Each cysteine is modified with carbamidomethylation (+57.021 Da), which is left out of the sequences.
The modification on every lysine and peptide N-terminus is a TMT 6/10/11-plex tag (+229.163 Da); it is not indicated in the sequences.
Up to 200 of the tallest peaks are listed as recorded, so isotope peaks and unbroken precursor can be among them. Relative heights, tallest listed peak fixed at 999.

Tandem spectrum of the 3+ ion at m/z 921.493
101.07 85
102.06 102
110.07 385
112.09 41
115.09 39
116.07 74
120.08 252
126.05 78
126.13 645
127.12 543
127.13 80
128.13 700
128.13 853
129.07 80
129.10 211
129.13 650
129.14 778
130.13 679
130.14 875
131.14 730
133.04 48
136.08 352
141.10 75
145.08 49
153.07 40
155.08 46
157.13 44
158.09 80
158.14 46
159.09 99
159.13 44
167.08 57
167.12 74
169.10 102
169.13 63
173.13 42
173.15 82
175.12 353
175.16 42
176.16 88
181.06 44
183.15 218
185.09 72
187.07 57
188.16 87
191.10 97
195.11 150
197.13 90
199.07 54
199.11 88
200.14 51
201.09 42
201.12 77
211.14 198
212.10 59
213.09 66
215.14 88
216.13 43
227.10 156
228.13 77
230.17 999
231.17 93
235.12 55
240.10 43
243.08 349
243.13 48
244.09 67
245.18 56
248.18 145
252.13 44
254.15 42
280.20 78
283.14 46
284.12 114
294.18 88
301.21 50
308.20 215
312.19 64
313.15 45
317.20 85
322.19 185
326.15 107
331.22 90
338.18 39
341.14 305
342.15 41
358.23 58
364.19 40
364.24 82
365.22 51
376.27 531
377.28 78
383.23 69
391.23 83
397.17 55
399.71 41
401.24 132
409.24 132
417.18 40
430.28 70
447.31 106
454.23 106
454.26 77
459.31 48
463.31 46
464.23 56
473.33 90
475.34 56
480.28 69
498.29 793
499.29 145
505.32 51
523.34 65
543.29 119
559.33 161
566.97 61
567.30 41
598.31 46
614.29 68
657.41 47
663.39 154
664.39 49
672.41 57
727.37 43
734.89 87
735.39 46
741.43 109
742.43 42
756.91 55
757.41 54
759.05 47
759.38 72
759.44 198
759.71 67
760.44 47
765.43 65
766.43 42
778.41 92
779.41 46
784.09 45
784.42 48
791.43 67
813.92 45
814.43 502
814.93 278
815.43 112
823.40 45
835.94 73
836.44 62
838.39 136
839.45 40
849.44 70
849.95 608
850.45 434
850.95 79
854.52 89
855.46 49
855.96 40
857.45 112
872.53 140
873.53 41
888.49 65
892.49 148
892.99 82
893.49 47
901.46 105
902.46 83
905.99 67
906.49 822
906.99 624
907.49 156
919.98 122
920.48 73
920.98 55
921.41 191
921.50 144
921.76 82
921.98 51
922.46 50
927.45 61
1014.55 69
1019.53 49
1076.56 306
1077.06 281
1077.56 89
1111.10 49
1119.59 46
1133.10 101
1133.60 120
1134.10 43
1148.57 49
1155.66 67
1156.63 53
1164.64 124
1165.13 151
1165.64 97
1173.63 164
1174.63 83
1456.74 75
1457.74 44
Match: SHCIAEVEKDAIPENLPPLTA (confidence 99%)
Share of listed intensity explained: 55%
Cleavages seen: 15 of 20
From protein: Albumin (ALB, P02769)
Position in protein: 310-330
Neutral mass: 2761.457 Da
Residues the ladder does not order: V7-K9, P13-E14, P18-L19, T20-A21
Ions assigned: intact tag (230.17); tag reporter (130.14); tag reporter (128.13); b12++ (906.49); y5 (498.29); tag reporter (129.14); tag reporter (131.14); tag reporter (128.13); tag reporter (130.13); tag reporter (129.13); tag reporter (126.13); b12++ iso1 (906.99); b11++ (849.95); tag reporter (127.12); b10++ (814.43); b11++ iso1 (850.45); imm. H (110.07); b15++ (1076.56); PEN internal (341.14); b15++ iso1 (1077.06); b10++ iso1 (814.93); LPP internal (308.20); b12++ iso2 (907.49); y5 iso1 (499.29); PPLT internal (409.24); y4 (401.24); b16++ iso1 (1133.60); b10++ iso2 (815.43); IPEN internal (454.23); imm. E (102.06); b16++ (1133.10); y2 (191.10); intact tag iso1 (231.17); b15++ iso2 (1077.56); PLT-H2O internal (294.18); b1 (317.20); tag reporter (127.13); b11++ iso2 (850.95); b2 (454.26); y4-H2O (383.23); y5-H2O (480.28); b3 (614.29); PLT internal (312.19); b6 (927.45); b6++ (464.23); b9++ (756.91); b14++ (1019.53); imm. C(cam) (133.04); KDAI internal (657.41); b4 (727.37); b16++ iso2 (1134.10); b5++ (399.71); PEN internal iso1 (342.15); b4++ (364.19)

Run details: Sample species: Mus musculus. Streptavidin pull-down of p110δ-AviTag or control from lysates; in-gel trypsin digestion; TMT10plex labelling; high-pH reversed-phase fractionation; nLC-MS/MS on Q Exactive Plus with HCD. Experimental condition: material: CD4+ T cell blasts; extract: streptavidin affinity purification; mixed: p110δ-AviTag vs control pull-down, unstimulated vs TCR-stimulated. Digested with trypsin. These are HCD spectra acquired on Q Exactive Plus.